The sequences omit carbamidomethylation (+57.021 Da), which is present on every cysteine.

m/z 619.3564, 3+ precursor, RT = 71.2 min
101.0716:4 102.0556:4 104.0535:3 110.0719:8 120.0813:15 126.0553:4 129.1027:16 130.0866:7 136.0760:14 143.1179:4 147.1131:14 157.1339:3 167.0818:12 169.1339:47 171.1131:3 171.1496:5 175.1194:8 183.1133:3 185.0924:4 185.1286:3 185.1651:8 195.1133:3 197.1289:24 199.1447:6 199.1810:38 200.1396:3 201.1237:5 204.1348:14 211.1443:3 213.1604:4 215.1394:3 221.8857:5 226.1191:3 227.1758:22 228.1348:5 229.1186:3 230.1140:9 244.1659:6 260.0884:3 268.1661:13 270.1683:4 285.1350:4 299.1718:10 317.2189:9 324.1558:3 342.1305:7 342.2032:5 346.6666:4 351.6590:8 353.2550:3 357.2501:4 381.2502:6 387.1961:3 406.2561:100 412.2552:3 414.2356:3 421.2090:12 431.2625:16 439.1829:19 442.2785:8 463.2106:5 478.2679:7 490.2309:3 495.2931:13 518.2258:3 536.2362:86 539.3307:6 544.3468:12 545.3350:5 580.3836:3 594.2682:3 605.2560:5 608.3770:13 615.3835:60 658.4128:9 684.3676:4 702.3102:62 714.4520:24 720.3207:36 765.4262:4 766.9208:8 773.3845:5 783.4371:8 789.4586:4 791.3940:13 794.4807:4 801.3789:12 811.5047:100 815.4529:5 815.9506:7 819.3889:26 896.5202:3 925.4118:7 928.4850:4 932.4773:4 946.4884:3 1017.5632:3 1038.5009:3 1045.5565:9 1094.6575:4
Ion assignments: 102.0556: immonium E, 129.1027: y1-18, 130.0866: y1-17, 147.1131: y1, 199.1810: a2, 204.1348: y2, 227.1758: b2, 268.1661: PVA internal, 299.1718: ALN internal, 317.2189: y3, 324.1558: PPE internal, 342.1305: PED internal, 381.2502: PVAL internal, 406.2561: y8^2, 412.2552: ALNI internal, 414.2356: y4-17, 421.2090: PPPE internal, 431.2625: y4, 439.1829: PPED internal, 495.2931: PVALN internal, 536.2362: PPPED internal, 544.3468: y5, 608.3770: PVALNI internal, 615.3835: y6, 714.4520: y7, 766.9208: y15^2, 794.4807: y8-17, 811.5047: y8, 815.4529: y16^2, 815.9506: y16^2 13C, 928.4850: b9-18, 946.4884: b9, 1017.5632: a10, 1045.5565: b10, 1094.6575: y11
Leading candidate: ILPPPEDPSVPVALNIGK (firm)
Mods: none | Calculated monoisotopic mass: 1855.0455 Da | Observed mass: 1855.047 Da

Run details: The biological source of the sample is Homo sapiens. The sample: material: kidney tissue; method: LC-MS/MS, Q Exactive HF. Fragmentation method: HCD.